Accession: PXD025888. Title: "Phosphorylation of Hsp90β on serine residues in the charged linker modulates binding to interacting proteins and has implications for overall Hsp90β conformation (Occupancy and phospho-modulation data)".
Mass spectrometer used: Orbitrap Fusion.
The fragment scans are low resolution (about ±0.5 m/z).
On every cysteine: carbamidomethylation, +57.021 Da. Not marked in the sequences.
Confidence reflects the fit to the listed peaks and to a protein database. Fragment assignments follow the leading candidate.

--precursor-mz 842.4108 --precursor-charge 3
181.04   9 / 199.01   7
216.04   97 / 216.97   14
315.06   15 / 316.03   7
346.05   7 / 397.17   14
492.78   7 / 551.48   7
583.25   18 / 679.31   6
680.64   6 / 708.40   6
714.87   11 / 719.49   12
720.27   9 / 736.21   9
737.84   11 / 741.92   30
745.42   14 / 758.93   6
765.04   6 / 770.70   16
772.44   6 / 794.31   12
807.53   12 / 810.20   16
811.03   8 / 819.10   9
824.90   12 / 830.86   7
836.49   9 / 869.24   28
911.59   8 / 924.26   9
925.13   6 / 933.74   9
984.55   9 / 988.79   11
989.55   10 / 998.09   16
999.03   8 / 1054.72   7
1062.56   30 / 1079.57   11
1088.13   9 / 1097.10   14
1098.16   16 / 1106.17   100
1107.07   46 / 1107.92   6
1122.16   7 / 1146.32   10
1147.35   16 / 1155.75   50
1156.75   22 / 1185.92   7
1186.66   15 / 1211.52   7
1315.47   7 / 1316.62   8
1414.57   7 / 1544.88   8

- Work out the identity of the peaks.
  [(397.17, "y4"), (583.25, "y6"), (719.49, "y7"), (984.55, "y9"), (492.78, "y9^2"), (1186.66, "y11"), (1315.47, "y12"), (1414.57, "y13"), (772.44, "y14^2"), (869.24, "y16^2"), (933.74, "y17^2"), (998.09, "y18^2"), (1062.56, "y19^2"), (1106.17, "y20^2"), (737.84, "y20^3"), (1155.75, "y21^2"), (216.04, "b2"), (315.06, "b3"), (1122.16, "b21^2"), (1185.92, "b22^2"), (1097.10, "y20-H2O^2"), (836.49, "parent-H2O^3")]

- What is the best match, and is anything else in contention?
  SQVSEEEGK(+8)EVESDK(+8)EK(+8)GEGGQK(+8)
P(correct): 99%

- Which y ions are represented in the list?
  y4, y6, y7, y9, y11, y12, y13, y14, y16, y17, y18, y19, y20 and y21.

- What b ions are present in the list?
  b2, b3, b21 and b22.

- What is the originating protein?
  Protein 4.1 (EPB41, P11171), residues 92 to 114.